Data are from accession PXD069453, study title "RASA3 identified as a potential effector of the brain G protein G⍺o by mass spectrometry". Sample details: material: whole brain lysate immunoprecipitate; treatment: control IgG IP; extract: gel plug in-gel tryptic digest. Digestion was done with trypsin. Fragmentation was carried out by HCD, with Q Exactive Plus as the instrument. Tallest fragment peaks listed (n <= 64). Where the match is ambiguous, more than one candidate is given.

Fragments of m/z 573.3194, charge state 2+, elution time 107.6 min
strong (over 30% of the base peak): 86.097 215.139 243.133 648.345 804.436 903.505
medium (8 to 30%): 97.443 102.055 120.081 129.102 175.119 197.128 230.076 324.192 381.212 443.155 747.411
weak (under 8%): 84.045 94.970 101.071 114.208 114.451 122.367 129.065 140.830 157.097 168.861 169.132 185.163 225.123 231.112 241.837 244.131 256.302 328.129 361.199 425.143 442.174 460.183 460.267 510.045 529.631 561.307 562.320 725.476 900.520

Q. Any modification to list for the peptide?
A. No, nothing to report.

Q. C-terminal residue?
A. Residue: arginine (R).

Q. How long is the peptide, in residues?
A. A total of 10 residues.

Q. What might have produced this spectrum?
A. EIVGVSTVWR
ID confidence: 0.99

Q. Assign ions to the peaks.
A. y_1 (175.119), y_2 (361.199), y_3 (460.267), y_4 (561.307), y_5 (648.345), y_6 (747.411), y_7 (804.436), y_8 (903.505), b_2 (243.133), b_2-H2O (225.123), b_3-H2O (324.192), b_4-H2O (381.212), a_1 (102.055), a_2 (215.139), VG-CO internal (129.102), VG internal (157.097), GVS internal (244.131), Imm-E-H2O (84.045), Imm-L/I (86.097)

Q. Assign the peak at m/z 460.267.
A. m/z 460.267, ion y_3, the last 3 residues (VWR), charge 1+.